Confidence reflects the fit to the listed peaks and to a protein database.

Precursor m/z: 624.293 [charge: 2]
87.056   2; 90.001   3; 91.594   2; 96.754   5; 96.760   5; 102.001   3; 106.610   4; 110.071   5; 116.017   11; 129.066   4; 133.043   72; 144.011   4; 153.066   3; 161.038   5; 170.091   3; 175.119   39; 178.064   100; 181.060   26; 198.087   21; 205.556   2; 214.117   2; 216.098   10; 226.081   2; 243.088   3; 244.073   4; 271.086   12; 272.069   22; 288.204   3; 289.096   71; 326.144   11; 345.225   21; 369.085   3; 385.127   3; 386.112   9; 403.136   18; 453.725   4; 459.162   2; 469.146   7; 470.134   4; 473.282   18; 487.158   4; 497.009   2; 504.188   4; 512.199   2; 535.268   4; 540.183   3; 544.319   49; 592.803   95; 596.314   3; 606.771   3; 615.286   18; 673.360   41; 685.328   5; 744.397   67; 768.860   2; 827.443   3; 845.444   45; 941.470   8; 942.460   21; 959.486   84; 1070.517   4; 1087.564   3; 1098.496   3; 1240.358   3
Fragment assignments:
m/z 175.119: y1 +R
m/z 288.204: y2 +I
m/z 345.225: y3 +G
m/z 473.282: y4 +Q
m/z 544.319: y5 +A
m/z 673.360: y6 +E
m/z 744.397: y7 +A
m/z 845.444: y8 +T
m/z 959.486: y9 +N
m/z 1087.564: y10 +Q
m/z 289.096: b2 +C(cam)Q
m/z 403.136: b3 +N
m/z 504.188: b4 +T
m/z 827.443: y8-H2O
m/z 941.470: y9-H2O
m/z 942.460: y9-NH3
m/z 1070.517: y10-NH3
m/z 535.268: y10-H2O++
m/z 271.086: b2-H2O
m/z 272.069: b2-NH3
m/z 385.127: b3-H2O
m/z 386.112: b3-NH3
m/z 487.158: b4-NH3
m/z 133.043: a1
m/z 615.286: precursor-H2O++
m/z 198.087: NT-H2O internal
m/z 216.098: NT internal
m/z 87.056: immonium N
Possible sequences:
  C(cam)QNTAEAQGIR - 99%
Chemical formula: C48H82N18O19S | Calculated monoisotopic mass: 1246.5724 Da | Order not shown by the fragments: none

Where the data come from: Source species: Trichoplax sp. H2. The sample: material: whole animals. The digesting enzyme was trypsin. Precursors were fragmented using HCD; instrument: Q Exactive.